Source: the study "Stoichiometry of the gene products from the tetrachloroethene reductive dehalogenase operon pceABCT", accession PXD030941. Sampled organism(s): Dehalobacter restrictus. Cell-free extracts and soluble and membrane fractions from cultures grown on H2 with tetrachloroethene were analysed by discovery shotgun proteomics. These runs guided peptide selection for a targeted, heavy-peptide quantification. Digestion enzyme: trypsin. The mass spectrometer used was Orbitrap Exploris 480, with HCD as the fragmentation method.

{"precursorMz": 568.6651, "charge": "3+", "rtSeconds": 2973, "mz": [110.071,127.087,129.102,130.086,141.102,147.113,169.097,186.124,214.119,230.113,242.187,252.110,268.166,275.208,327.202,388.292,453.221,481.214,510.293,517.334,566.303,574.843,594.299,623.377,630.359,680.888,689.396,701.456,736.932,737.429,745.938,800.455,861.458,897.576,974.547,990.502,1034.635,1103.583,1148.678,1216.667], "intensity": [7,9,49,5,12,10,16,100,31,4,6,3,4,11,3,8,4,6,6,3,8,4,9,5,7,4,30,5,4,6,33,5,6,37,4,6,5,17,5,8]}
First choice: NVITQNHPVALELKK
ID confidence: 0.99
Other contenders: nothing close
Modified residues: none; Formula: C76H130N22O22; Calculated monoisotopic mass: 1702.9730 Da; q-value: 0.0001; Source protein: Nucleotide sugar dehydrogenase (GQ588_13375, A0A857DMD6); Taxon: Dehalobacter restrictus; Residues whose order the peaks leave open: N1-V2, T4-Q5, P8-V9, A10-L11
What each peak is: imm. H 110.071 | y1-H2O 129.102 | y1-NH3 130.086 | y1 147.113 | a2 186.124 | b2 214.119 | TQ internal 230.113 | LK internal 242.187 | NH internal 252.110 | PVA internal 268.166 | y2 275.208 | b3 327.202 | y3 388.292 | TQNH internal 481.214 | PVALE internal 510.293 | y4 517.334 | y10²⁺ 574.843 | PVALEL internal 623.377 | y11-NH3²⁺ 630.359 | y12-NH3²⁺ 680.888 | y12²⁺ 689.396 | y6 701.456 | y13-H2O²⁺ 736.932 | y13-NH3²⁺ 737.429 | y13²⁺ 745.938 | y8 897.576 | y9 1034.635 | y10 1148.678